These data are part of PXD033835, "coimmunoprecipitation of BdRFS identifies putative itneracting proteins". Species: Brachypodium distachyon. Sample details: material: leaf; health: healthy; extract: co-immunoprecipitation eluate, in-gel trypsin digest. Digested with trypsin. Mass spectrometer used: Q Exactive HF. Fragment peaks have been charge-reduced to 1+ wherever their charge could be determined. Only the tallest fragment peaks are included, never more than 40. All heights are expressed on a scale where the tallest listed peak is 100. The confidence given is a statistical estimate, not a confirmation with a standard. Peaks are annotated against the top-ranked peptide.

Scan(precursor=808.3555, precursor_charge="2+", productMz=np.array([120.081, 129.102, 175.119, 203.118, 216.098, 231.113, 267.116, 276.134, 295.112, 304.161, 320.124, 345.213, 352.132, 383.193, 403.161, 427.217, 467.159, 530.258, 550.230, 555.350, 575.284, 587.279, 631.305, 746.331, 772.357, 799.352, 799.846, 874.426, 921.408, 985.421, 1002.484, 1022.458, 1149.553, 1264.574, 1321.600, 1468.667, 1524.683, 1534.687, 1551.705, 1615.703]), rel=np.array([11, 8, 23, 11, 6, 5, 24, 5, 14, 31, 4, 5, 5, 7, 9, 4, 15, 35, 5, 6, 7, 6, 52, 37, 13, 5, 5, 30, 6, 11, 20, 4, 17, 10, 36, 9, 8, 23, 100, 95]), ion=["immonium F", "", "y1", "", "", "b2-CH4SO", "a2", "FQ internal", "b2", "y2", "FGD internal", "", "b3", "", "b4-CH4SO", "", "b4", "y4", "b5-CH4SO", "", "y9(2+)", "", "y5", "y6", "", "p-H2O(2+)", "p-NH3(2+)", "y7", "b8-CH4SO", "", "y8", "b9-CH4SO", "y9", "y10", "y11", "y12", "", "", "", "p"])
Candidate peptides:
1. M(+15.99)FGDFQKDTPEER [confident]
Monoisotopic mass: 1614.6984 Da | Explained intensity: 71% | Bond coverage: 11 of 12 | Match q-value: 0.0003 | Source protein: transketolase (LOC100837200, I1H1V5) | Protein positions: 469-481 | Organism: Brachypodium distachyon